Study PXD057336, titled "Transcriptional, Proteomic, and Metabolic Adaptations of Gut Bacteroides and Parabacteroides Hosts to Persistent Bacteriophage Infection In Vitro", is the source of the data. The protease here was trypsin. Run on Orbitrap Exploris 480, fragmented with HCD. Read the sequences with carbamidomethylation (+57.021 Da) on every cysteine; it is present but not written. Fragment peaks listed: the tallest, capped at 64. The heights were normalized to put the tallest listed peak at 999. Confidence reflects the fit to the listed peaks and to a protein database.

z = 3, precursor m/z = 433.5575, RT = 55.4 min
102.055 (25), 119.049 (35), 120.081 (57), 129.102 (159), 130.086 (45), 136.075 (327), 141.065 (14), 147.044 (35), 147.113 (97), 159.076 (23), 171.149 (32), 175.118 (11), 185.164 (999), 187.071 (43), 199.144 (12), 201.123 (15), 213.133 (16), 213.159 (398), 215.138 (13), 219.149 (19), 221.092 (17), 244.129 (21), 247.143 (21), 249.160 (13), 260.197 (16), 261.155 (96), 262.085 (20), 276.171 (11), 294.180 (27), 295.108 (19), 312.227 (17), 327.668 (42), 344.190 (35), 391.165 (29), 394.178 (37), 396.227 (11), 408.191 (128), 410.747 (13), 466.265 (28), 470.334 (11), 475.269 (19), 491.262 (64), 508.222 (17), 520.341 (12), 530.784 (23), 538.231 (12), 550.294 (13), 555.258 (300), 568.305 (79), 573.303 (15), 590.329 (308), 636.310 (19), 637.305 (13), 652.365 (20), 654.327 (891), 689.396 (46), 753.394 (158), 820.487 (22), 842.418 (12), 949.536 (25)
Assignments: 147.113 is y1, 294.180 is y2, 520.341 is y4, 820.487 is y7, 410.747 is y7^2+, 949.536 is y8, 475.269 is y8^2+, 568.305 is y10^2+, 221.092 is b2, 129.102 is y1-H2O, 130.086 is y1-NH3, 276.171 is y2-H2O, 466.265 is y8-H2O^2+, 530.784 is y9-H2O^2+, 102.055 is E immonium, 120.081 is F immonium, 136.075 is Y immonium
Proposed sequence: YGEEGDKLLFK, probability 0.99
Modified residues: none
Formula: C60H91N13O19
Monoisotopic mass: 1297.6554 Da
Precursor error: -3.6 ppm
Explained intensity: 19%
Bond coverage: 7 of 10
Precursor neutral mass: 1297.651 Da
Order not shown by the fragments: G5-K7
Likely interfering peptide: LVVFM[+15.9949]NK [z=2] - 213.159 is b2, 261.155 is y2, 312.227 is b3, 408.191 is y3, 555.258 is y4, 654.327 is y5, 753.394 is y6